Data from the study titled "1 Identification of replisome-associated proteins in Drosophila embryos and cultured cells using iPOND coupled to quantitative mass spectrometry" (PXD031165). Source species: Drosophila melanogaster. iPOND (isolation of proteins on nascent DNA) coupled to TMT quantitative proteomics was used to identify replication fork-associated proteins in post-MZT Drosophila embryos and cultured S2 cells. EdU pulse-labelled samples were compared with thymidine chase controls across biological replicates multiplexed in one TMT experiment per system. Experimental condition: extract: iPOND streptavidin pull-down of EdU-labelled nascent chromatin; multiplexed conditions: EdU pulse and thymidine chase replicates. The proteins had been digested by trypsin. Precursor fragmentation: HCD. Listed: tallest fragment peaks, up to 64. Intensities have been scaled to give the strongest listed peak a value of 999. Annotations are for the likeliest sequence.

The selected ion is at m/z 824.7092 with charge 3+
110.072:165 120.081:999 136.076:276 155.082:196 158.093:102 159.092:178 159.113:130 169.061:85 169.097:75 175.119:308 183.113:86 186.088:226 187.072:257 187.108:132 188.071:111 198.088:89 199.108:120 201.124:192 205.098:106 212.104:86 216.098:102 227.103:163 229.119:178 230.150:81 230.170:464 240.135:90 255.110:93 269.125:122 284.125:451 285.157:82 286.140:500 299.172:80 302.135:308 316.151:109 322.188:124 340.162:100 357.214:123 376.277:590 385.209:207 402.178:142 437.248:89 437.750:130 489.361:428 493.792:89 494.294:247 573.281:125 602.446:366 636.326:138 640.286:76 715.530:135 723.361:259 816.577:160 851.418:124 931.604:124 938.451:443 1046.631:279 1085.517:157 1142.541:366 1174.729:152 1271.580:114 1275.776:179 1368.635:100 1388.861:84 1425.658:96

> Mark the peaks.
y1 175.119, y2 322.188, y4 636.326, y5 723.361, y6 851.418, y7 938.451, y8 1085.517, y9 1142.541, y10 1271.580, y11 1368.635, y12 1425.658, b2 186.088, b2-NH3 169.061, b8-H2O 640.286, a2 158.093, int(PGG) 212.104, int(PGGG) 269.125, int(GPE) 284.125, int(PGGGA) 340.162, int(QSW) 402.178, imm(F) 120.081, imm(W) 159.092

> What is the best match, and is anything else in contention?
QGGGFPGGGAGGFGPEGFSQSWQFR (99%)

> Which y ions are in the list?
y1, y2, y4, y5, y6, y7, y8, y9, y10, y11 and y12.

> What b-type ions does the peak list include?
b2.

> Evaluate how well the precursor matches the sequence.
Referenced to the computed m/z of 824.7087, the error is +0.6 ppm.

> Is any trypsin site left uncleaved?
It has none.